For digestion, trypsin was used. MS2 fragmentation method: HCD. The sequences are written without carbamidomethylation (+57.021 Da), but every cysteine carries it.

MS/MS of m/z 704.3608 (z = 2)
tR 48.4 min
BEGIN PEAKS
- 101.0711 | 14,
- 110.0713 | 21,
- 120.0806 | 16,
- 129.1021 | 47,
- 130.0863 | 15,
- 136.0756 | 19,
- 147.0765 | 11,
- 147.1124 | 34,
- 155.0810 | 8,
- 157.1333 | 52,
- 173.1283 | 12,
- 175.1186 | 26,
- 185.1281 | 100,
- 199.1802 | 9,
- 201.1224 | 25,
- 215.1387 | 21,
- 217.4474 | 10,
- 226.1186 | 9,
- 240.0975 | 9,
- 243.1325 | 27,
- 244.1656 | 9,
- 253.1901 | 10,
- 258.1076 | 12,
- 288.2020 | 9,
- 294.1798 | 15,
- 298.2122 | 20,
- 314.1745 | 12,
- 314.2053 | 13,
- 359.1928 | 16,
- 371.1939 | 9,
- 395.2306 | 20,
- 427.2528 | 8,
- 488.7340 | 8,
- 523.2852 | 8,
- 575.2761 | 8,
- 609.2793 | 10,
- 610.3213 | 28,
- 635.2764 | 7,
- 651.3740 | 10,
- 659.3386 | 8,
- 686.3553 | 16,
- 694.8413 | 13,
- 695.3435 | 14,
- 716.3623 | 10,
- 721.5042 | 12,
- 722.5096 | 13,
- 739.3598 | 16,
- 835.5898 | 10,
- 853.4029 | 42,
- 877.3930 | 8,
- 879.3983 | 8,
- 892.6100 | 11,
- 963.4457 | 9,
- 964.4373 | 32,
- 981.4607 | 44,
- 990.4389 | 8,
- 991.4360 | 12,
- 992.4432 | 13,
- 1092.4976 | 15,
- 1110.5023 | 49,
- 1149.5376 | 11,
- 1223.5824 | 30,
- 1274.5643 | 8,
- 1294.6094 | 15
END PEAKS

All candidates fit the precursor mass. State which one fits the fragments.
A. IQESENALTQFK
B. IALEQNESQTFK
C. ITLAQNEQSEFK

Answer: B

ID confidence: almost certain
Peak labels: 147.1124 -> y1+ +K, 294.1798 -> y2+ +F, 395.2306 -> y3+ +T, 523.2852 -> y4+ +Q, 610.3213 -> y5+ +S, 739.3598 -> y6+ +E, 853.4029 -> y7+ +N, 981.4607 -> y8+ +Q, 1110.5023 -> y9+ +E, 1223.5824 -> y10+ +L, 185.1281 -> b2+ +IA, 298.2122 -> b3+ +L, 427.2528 -> b4+ +E, 129.1021 -> y1-H2O+, 130.0863 -> y1-NH3+, 963.4457 -> y8-H2O+, 964.4373 -> y8-NH3+, 1092.4976 -> y9-H2O+, 157.1333 -> a2+, 215.1387 -> int(LE-CO), 240.0975 -> int(EQ-H2O), 243.1325 -> int(LE), 258.1076 -> int(EQ), 371.1939 -> int(LEQ), 101.0711 -> immonium Q, 120.0806 -> immonium F